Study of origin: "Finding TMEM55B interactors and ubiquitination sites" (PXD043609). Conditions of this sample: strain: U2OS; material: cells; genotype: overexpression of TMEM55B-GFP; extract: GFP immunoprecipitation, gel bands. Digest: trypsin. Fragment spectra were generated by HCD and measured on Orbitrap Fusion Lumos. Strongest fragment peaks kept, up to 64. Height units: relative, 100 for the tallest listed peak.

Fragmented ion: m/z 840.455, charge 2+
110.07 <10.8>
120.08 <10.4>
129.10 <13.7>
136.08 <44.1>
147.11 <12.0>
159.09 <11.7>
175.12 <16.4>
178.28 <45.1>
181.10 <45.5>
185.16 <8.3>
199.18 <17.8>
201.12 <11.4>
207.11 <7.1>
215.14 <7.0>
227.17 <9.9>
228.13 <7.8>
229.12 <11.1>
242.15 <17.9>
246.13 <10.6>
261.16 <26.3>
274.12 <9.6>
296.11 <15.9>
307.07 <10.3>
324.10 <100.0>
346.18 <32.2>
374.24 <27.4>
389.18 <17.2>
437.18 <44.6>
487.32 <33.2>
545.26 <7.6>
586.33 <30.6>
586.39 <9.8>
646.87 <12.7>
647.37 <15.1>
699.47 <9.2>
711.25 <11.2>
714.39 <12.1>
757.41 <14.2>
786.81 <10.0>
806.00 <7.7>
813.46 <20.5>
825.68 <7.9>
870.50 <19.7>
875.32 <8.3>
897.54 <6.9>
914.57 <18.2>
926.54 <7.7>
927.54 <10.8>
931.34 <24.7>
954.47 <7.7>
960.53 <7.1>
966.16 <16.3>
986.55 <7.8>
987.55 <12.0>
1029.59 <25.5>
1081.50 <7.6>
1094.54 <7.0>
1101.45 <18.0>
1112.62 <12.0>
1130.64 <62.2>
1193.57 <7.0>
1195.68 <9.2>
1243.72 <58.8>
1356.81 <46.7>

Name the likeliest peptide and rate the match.
YC[Carbamidomethyl]ILTDSQLVLLNK (99%)

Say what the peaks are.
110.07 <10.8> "n/a"
120.08 <10.4> "n/a"
129.10 <13.7> "y(1)-H2O"
136.08 <44.1> "Imm-Y"
147.11 <12.0> "y(1)"
159.09 <11.7> "n/a"
175.12 <16.4> "n/a"
178.28 <45.1> "n/a"
181.10 <45.5> "n/a"
185.16 <8.3> "n/a"
199.18 <17.8> "int IL-CO"
201.12 <11.4> "n/a"
207.11 <7.1> "n/a"
215.14 <7.0> "int LT"
227.17 <9.9> "int IL"
228.13 <7.8> "int LN"
229.12 <11.1> "n/a"
242.15 <17.9> "int QL"
246.13 <10.6> "int C[Carbamidomethyl]I-CO"
261.16 <26.3> "y(2)"
274.12 <9.6> "int C[Carbamidomethyl]I"
296.11 <15.9> "a(2)"
307.07 <10.3> "n/a"
324.10 <100.0> "b(2)"
346.18 <32.2> "n/a"
374.24 <27.4> "y(3)"
389.18 <17.2> "n/a"
437.18 <44.6> "b(3)"
487.32 <33.2> "y(4)"
545.26 <7.6> "n/a"
586.33 <30.6> "n/a"
586.39 <9.8> "y(5)"
646.87 <12.7> "n/a"
647.37 <15.1> "n/a"
699.47 <9.2> "y(6)"
711.25 <11.2> "n/a"
714.39 <12.1> "n/a"
757.41 <14.2> "n/a"
786.81 <10.0> "n/a"
806.00 <7.7> "n/a"
813.46 <20.5> "n/a"
825.68 <7.9> "n/a"
870.50 <19.7> "n/a"
875.32 <8.3> "n/a"
897.54 <6.9> "y(8)-NH3"
914.57 <18.2> "y(8)"
926.54 <7.7> "n/a"
927.54 <10.8> "n/a"
931.34 <24.7> "n/a"
954.47 <7.7> "n/a"
960.53 <7.1> "n/a"
966.16 <16.3> "n/a"
986.55 <7.8> "n/a"
987.55 <12.0> "n/a"
1029.59 <25.5> "y(9)"
1081.50 <7.6> "n/a"
1094.54 <7.0> "n/a"
1101.45 <18.0> "n/a"
1112.62 <12.0> "y(10)-H2O"
1130.64 <62.2> "y(10)"
1193.57 <7.0> "n/a"
1195.68 <9.2> "n/a"
1243.72 <58.8> "y(11)"
1356.81 <46.7> "y(12)"